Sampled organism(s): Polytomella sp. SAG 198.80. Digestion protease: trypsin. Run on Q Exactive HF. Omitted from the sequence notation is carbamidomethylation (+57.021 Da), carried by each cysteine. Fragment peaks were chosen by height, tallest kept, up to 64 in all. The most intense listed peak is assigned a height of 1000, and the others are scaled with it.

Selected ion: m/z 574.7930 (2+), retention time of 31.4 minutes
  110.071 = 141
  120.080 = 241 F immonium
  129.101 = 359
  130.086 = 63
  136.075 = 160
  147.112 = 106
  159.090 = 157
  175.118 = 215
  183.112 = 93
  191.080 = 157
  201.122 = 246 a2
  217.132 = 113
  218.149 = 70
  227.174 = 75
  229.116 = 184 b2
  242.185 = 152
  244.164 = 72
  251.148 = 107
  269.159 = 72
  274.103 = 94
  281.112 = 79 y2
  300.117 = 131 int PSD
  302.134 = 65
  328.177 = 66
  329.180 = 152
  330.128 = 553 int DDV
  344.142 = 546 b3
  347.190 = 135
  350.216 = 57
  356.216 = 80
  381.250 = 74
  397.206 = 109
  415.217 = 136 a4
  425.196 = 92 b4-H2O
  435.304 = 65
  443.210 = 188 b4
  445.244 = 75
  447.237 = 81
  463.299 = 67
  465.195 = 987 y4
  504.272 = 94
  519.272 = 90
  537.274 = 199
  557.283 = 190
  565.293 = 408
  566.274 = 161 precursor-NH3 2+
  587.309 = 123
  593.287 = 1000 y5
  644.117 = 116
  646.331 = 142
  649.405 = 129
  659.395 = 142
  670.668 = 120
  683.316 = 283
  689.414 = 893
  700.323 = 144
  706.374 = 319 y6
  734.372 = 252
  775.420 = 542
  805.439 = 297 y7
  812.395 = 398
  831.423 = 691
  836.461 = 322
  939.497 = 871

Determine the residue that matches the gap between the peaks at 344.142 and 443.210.
Gap: 99.068 | Match: valine (V) | Residue mass: 99.068

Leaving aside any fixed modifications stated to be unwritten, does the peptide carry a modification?
Modifications to report: none.

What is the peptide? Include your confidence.
  IDDVIKPSDF (prob. 99%)

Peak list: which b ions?
b2, b3 and b4.

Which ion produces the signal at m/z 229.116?
The identity of the m/z 229.116 peak is b2: the first 2 residues (ID), charge 1+.